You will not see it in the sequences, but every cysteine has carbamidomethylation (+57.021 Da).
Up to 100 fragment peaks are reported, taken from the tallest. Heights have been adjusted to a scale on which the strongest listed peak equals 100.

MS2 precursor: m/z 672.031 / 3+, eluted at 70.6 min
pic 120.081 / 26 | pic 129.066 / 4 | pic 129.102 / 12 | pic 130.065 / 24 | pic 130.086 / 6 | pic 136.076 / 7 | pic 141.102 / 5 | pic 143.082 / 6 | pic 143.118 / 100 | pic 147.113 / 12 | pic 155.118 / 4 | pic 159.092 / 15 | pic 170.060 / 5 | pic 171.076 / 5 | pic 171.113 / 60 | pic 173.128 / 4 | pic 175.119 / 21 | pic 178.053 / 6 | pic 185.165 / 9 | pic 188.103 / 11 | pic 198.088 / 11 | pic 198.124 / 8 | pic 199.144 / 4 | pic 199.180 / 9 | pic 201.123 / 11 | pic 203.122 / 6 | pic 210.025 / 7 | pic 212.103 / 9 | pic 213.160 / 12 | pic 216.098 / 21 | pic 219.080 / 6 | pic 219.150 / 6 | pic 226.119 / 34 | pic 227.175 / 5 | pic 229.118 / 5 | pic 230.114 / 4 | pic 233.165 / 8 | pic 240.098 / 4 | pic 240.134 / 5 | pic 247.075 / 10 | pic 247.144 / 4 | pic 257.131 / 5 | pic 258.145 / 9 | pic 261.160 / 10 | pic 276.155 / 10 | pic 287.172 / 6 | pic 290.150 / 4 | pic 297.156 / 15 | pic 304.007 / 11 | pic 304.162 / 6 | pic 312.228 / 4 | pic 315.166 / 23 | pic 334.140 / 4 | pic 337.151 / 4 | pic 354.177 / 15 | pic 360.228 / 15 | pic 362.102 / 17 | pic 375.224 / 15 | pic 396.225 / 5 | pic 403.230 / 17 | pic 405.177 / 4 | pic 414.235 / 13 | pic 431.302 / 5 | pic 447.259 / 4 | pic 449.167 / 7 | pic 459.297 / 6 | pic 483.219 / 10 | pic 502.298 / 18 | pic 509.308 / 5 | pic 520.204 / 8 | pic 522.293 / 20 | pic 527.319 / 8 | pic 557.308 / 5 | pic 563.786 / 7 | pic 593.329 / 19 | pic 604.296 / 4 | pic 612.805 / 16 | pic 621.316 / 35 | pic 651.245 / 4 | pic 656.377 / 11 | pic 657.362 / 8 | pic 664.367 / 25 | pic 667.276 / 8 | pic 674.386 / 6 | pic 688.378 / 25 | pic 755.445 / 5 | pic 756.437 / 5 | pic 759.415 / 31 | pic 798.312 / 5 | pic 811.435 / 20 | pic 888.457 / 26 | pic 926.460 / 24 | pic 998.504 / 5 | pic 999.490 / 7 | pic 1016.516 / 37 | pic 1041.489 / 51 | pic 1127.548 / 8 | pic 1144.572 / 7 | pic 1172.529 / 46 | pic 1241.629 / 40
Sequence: NTVVLFVPQQEAWVVER
Match confidence: firm
Lower-ranked matches: none found
Modifications: none | Elemental formula: C93H144N24O26 | Monoisotopic mass: 2013.0684 Da | Backbone bonds with an ion: 15 of 16 | Protein's organism: Homo sapiens | Order not shown by the fragments: N1-T2
Peak assignments: y1+ +R at 175.119; y2+ +E at 304.162; y3+ +V at 403.230; y4+ +V at 502.298; y5+ +W at 688.378; y6+ +A at 759.415; y7+ +E at 888.457; y8+ +Q at 1016.516; y9+ +Q at 1144.572; y10+ +P at 1241.629; y10++ at 621.316; b2+ +NT at 216.098; b3+ +V at 315.166; b4+ +V at 414.235; b5+ +L at 527.319; b6+ +F at 674.386; y8-H2O+ at 998.504; y8-NH3+ at 999.490; y9-NH3+ at 1127.548; y9-H2O++ at 563.786; y10-NH3++ at 612.805; b2-H2O+ at 198.088; b3-H2O+ at 297.156; b4-H2O+ at 396.225; b5-H2O+ at 509.308; b6-H2O+ at 656.377; b6-NH3+ at 657.362; b7-H2O+ at 755.445; a2+ at 188.103; a3+ at 287.172; internal-VVL at 312.228; internal-PQQ at 354.177; internal-VLF at 360.228; internal-VVLF at 459.297; internal-PQQE at 483.219; imm. F at 120.081; imm. W at 159.092
Another precursor seems to contribute: AVMDDFAAFVEK (2+, m/z 671.82): y1+ at 147.113; b2+ at 171.113; y2+ at 276.155; y3+ at 375.224; y4+ at 522.293; y5+ at 593.329; y6+ at 664.367; y7+ at 811.435; y8+ at 926.460; y9+ at 1041.489; y10+ at 1172.529

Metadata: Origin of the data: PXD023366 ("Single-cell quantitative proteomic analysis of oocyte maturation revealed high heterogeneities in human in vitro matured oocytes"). organism=Homo sapiens. Recorded for this sample: material: oocyte (single cell); time: germinal vesicle stage; treatment: none (immature). For digestion, trypsin was used. Acquisition details: instrument Q Exactive HF, fragmentation HCD.